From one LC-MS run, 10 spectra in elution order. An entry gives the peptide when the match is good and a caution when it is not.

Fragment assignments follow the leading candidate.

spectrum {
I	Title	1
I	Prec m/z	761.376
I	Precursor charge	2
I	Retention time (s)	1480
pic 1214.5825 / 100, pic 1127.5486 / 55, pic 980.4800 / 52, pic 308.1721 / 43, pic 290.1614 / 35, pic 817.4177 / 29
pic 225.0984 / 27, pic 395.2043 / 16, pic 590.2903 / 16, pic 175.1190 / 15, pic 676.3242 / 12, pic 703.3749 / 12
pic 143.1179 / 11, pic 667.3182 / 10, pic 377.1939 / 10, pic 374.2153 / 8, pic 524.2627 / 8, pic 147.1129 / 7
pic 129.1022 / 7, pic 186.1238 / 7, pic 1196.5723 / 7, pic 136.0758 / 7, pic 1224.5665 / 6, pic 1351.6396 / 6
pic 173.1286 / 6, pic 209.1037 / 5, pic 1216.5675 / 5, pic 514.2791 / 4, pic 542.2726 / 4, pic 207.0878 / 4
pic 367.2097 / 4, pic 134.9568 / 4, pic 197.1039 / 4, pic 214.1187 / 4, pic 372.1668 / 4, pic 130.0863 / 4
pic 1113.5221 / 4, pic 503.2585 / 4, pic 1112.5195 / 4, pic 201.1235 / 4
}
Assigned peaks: 175.1190 y1 +R | 1214.5825 y10 | 1351.6396 y11 +H | 676.3242 y11++ | 308.1721 b3 +LGH | 1196.5723 y10-H2O | 667.3182 y11-H2O++ | 290.1614 b3-H2O | 143.1179 a2
Match: LGHGNRSPC(+57.02)DRPR, less likely, 20%; or TVAHMGDTMVDTLK at M+3, less likely, 10%
Different peptides fit this precursor.

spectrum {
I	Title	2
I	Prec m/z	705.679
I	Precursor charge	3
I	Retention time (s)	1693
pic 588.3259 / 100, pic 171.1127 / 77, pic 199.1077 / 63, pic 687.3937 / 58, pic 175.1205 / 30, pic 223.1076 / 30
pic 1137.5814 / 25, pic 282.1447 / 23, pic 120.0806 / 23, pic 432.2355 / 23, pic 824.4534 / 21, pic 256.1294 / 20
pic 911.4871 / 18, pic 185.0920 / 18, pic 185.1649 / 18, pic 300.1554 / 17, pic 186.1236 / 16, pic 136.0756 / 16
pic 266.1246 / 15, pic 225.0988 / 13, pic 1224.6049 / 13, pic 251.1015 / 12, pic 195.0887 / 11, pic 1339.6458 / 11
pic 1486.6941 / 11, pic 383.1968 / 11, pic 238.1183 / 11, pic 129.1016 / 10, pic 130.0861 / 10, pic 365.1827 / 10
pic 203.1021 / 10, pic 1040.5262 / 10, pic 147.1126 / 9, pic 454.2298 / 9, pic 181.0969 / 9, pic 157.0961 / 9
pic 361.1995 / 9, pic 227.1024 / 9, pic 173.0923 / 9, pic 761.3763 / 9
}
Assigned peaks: 175.1205 y1 +R | 361.1995 y2 +W | 432.2355 y3 +A | 588.3259 y5 +GV | 687.3937 y6 +V | 824.4534 y7 +H | 911.4871 y8 +S | 1040.5262 y9 +E | 1137.5814 y10 +P | 1224.6049 y11 +S | 1339.6458 y12 +D | 199.1077 b2 +TP | 300.1554 b3 +T | 181.0969 b2-H2O | 282.1447 b3-H2O | 383.1968 b4-H2O | 454.2298 b5-H2O | 171.1127 a2 | 129.1016 VG-CO internal | 157.0961 VG internal | 173.0923 TA internal | 185.0920 SP internal | 203.1021 TT internal | 225.0988 SH internal | 227.1024 PE internal | 120.0806 imm F
Match: TPTTARFDSPESHVGVAWR at M+1, highly likely, 90%
Source protein: Cystathionine beta-synthase (CBS, A0A8V0Y6C9) | Position in protein: 219-237

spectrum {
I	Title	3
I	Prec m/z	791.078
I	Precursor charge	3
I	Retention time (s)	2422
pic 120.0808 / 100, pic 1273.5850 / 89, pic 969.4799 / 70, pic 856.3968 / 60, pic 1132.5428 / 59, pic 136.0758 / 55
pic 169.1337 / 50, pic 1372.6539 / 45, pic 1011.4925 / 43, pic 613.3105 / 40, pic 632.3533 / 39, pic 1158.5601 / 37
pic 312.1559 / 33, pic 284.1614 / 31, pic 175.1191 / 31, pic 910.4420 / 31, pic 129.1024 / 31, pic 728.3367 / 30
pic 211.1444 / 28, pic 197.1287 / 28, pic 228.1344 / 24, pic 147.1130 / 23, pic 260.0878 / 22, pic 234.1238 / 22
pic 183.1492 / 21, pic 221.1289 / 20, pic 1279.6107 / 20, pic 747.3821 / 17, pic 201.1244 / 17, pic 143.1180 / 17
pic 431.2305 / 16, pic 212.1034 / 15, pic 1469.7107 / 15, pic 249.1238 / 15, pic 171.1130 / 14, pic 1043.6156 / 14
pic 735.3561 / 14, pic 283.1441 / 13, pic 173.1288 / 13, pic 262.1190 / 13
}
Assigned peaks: none made
Match: not identified

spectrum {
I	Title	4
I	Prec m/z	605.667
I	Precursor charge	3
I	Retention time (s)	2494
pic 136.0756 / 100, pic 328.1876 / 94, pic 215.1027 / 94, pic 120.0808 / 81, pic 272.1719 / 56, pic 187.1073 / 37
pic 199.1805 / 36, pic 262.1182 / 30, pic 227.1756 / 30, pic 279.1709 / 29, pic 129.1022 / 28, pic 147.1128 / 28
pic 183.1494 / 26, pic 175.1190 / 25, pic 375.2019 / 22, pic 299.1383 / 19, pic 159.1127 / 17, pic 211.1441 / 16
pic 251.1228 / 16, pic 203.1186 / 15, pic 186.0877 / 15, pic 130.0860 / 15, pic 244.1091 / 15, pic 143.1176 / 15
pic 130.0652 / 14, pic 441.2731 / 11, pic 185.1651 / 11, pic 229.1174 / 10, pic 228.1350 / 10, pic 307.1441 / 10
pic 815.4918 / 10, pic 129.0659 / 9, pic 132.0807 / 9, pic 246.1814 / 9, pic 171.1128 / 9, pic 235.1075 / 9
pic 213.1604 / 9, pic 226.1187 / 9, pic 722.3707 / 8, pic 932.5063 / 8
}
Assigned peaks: 147.1128 y1 +K | 246.1814 y2 +V | 815.4918 y7 | 299.1383 b3 +NPS | 129.1022 y1-H2O | 130.0860 y1-NH3
Match: NPSDVLSVGQEVEVLVK at M+3, more likely than not, 70%

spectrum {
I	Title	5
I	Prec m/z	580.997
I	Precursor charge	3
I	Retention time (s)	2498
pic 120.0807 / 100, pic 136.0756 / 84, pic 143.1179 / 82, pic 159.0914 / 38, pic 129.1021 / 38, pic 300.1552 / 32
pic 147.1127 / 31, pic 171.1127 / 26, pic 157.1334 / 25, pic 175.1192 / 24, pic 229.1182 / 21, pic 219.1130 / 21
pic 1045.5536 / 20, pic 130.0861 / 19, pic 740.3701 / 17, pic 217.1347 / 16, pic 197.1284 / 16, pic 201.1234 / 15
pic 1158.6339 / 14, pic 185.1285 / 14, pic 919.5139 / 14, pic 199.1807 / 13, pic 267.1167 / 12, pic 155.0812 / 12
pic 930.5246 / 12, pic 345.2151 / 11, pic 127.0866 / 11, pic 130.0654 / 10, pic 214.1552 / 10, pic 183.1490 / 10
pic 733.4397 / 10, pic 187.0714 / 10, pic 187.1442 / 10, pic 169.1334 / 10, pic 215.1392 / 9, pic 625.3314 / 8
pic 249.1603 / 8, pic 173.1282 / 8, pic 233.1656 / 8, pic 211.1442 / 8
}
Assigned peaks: none made
Match: unassigned

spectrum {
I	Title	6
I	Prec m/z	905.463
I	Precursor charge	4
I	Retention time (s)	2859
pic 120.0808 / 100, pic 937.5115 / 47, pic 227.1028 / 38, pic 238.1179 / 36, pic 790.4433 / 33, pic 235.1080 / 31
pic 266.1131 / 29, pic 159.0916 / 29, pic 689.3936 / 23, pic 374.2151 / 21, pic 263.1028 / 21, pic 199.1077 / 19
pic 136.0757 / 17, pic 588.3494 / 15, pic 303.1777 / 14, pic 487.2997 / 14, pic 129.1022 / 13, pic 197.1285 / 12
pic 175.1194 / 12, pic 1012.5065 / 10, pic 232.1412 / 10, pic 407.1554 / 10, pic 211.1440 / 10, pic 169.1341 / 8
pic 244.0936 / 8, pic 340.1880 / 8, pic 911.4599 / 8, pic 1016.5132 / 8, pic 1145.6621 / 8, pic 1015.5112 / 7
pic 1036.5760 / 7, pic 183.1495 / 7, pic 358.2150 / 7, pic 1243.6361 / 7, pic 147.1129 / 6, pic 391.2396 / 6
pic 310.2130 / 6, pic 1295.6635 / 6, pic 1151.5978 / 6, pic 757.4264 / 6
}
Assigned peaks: 175.1194 y1 +R | 232.1412 y2 +G | 303.1777 y3 +A | 374.2151 y4 +A | 487.2997 y5 +L | 588.3494 y6 +T | 689.3936 y7 +T | 211.1440 b2 +LP | 310.2130 b3 +V | 757.4264 b7 | 183.1495 a2 | 120.0808 imm F
Match: LPVFTAQGM(+15.99)LFDDRISGAQVAFGDTFKTTLAAGR at M+1, about even, 60%; or LPVFTAQGM(+15.99)LFDDRISGAQ(+0.98)VAFGDTFKTTLAAGR, less likely, 25%
Either deamidation, or the instrument picked a heavier isotope.

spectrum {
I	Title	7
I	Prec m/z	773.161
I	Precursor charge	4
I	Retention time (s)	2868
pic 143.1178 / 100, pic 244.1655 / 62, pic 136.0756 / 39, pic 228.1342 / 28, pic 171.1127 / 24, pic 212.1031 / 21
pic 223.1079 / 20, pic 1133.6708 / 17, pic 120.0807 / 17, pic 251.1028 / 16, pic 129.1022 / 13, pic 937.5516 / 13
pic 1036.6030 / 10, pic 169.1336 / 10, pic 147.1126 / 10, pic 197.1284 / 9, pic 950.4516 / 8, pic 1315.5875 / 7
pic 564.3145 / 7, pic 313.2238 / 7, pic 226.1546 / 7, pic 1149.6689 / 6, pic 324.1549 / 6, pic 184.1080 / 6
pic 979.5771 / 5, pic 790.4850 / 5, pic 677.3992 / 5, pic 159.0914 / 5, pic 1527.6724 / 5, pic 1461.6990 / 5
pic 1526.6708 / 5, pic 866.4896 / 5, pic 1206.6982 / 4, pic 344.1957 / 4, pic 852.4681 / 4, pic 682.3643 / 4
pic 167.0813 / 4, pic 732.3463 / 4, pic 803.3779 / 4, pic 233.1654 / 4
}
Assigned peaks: 147.1126 y1 +K | 244.1655 y2 +P | 732.3463 y6 | 803.3779 y7 +A | 950.4516 y8 +F | 1461.6990 y12 | 171.1127 b2 +GI | 228.1342 b3 +G | 1206.6982 b12 | 129.1022 y1-H2O | 226.1546 y2-H2O | 143.1178 a2 | 184.1080 PN-CO internal | 212.1031 PN internal | 324.1549 PPE internal | 120.0807 imm F | 159.0914 imm W
Match: GIGLGFVQHLLALPNPPEWVFAGC(+57.02)RDPK at M+1, highly likely, 90%

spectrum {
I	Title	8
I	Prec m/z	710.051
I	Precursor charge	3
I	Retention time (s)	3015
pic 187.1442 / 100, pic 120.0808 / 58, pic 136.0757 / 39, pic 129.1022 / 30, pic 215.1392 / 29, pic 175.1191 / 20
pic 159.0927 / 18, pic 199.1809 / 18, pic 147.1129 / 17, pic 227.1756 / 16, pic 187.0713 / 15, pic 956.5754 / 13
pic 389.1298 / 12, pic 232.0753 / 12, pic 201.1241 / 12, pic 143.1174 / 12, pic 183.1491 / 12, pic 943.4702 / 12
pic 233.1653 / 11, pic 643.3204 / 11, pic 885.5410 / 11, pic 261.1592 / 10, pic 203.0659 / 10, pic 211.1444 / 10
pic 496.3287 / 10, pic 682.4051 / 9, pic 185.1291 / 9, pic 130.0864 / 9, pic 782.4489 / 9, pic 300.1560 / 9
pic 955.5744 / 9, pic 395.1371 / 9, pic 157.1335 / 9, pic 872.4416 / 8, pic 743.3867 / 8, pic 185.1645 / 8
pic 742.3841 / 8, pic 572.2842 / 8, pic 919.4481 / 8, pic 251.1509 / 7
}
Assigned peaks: 147.1129 y1 +K | 782.4489 y8 | 389.1298 b4 | 129.1022 y1-H2O | 130.0864 y1-NH3 | 120.0808 imm F
Match: SEGDIILFIDEIHTLVGAGK at M+1, about even, 60%

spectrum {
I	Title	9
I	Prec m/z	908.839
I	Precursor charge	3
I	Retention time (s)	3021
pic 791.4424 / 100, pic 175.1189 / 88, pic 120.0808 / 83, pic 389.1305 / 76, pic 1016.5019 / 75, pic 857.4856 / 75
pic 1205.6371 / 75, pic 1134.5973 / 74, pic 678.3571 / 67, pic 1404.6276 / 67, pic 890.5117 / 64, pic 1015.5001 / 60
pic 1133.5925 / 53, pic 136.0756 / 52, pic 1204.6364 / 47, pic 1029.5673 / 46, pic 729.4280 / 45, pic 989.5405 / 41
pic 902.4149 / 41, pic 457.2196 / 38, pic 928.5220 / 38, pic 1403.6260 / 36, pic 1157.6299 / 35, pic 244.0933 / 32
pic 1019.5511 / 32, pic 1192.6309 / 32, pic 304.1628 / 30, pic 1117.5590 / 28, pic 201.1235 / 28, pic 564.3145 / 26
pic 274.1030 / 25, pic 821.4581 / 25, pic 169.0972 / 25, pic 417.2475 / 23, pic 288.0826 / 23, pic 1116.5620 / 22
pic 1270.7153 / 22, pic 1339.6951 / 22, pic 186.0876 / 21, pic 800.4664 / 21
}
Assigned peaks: 175.1189 y1 +R | 729.4280 y7 | 800.4664 y8 +A | 857.4856 y9 +G | 928.5220 y10 +A | 1029.5673 y11 +T | 1192.6309 y12 +Y | 1339.6951 y13 +F | 821.4581 b8 | 989.5405 b10 +PA | 1157.6299 b12 +PA | 1270.7153 b13 +L | 186.0876 GAG internal | 120.0808 imm F | 136.0756 imm Y
Match: GLSLLHEAPAPALLFYTAGAGLEALAR at M+2, highly likely, 90%
Source protein: GDP-D-glucose phosphorylase 1 (A0A8V0WZD0) | Position in protein: 386-412

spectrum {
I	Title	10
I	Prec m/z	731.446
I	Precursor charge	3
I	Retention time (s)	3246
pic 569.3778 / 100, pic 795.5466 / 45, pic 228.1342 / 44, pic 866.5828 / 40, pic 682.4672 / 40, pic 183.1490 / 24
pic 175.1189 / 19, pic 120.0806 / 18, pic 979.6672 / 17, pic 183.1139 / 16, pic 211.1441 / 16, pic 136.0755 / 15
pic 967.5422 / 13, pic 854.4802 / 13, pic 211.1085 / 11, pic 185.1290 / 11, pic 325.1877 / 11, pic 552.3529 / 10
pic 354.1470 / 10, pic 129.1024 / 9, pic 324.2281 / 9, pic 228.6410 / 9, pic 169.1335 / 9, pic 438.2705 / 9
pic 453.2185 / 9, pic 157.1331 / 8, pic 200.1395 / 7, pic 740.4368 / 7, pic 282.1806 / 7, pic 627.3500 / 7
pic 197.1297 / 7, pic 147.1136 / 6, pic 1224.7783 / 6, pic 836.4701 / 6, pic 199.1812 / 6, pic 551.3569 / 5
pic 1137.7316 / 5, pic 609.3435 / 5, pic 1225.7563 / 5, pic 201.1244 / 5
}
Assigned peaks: 175.1189 y1 +R | 569.3778 y5 | 682.4672 y6 +I | 795.5466 y7 +L | 866.5828 y8 +A | 979.6672 y9 +L | 1137.7316 y11 +SA | 1224.7783 y12 +S | 228.1342 b2 +LN | 325.1877 b3 +P | 438.2705 b4 +I | 551.3569 b5 +L | 854.4802 b8 +MTA | 552.3529 y5-NH3 | 211.1085 b2-NH3 | 836.4701 b8-H2O | 200.1395 a2 | 157.1331 AL-CO internal | 183.1139 LS-H2O internal | 183.1490 PI-CO internal | 185.1290 AL internal | 201.1244 LS internal | 211.1441 PI internal | 282.1806 PLA internal | 324.2281 PIL internal | 627.3500 PILMTA internal
Match: LNPILMTALSSALALIPLALR at M+1, almost certain, 99%

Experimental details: Digestion: trypsin. Acquisition details: instrument Q Exactive HF, fragmentation HCD.